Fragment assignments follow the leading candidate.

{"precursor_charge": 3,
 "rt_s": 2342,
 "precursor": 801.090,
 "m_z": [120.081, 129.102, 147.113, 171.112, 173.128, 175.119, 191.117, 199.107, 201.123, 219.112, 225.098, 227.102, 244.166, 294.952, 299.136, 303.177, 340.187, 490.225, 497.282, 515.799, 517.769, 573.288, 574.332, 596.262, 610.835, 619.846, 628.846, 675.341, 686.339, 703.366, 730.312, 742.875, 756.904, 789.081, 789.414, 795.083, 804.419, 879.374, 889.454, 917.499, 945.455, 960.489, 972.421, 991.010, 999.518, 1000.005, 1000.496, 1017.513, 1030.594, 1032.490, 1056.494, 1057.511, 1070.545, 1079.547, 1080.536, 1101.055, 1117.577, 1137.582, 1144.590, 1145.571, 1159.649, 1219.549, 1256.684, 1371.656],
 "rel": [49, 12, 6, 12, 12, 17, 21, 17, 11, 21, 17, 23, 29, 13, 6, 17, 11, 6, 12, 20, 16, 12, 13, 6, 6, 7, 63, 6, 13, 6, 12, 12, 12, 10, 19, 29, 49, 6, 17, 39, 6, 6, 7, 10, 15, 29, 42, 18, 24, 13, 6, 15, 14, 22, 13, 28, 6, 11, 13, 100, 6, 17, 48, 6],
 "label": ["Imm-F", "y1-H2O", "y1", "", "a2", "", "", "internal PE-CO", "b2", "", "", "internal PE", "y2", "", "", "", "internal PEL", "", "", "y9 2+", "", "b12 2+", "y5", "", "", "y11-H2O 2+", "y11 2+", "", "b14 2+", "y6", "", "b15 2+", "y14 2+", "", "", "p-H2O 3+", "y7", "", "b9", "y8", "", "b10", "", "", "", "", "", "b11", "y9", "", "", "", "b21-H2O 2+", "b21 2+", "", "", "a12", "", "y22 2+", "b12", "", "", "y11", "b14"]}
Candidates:
  LSGFGGRVDAGQPELLTERSSPK (almost certain)
PTMs: none
Molecular formula: C103H169N31O35
Calculated monoisotopic mass: 2400.2397 Da
Matched intensity: 62%
Bonds covered: 13 of 22
Organism: Homo sapiens
Neutral mass: 2400.248 Da

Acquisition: The specimen is from Homo sapiens. Fragmentation was done with HCD.